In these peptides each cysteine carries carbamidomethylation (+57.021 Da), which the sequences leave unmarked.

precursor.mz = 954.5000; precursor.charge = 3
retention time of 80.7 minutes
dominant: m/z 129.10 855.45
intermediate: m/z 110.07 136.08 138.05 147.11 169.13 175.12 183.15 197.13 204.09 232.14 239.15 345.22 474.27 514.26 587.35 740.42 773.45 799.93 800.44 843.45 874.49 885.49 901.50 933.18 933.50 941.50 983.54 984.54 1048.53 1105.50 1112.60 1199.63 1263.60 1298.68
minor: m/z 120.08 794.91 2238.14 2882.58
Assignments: y1 +R = 175.12, y2 +G = 232.14, y3 +L = 345.22, y4 +E = 474.27, y5 +I = 587.35, y7 +SV = 773.45, y8 +Q = 901.50, y9 +M[Oxidation] = 1048.53, b4 = 514.26, b6 +LI = 740.42, b7 +D = 855.45, b8 +K = 983.54, b14++ = 799.93, b15++ +S = 843.45, y9-CH4SO = 984.54, b2-NH3 = 239.15, b2-NH3++ = 120.08, precursor-CH4SO+++ = 933.18
Putative IDs: {"VREELIDKKTESAVSQM[Oxidation]QSVIELGR": 0.90}
PTMs: oxidation on M17 | Elemental formula: C120H209N35O43S | Mass error: -6.4 ppm | Bonds covered: 14 of 24 | Observed mass: 2860.478 Da

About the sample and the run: Organism(s): Homo sapiens. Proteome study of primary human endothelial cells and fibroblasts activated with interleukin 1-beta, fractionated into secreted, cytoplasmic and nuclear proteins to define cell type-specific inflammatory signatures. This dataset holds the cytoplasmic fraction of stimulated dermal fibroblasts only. Cells stimulated with interleukin 1-beta, fractionated into cytoplasmic protein fraction, digested for bottom-up proteomics; data-dependent acquisition on a Q Exactive orbitrap, MaxQuant label-free quantification. Recorded for this sample: material: primary fibroblasts; treatment: interleukin 1-beta; extract: cytoplasmic fraction; method: Q Exactive, data-dependent, label-free. Proteins were proteolysed with trypsin. These are HCD spectra.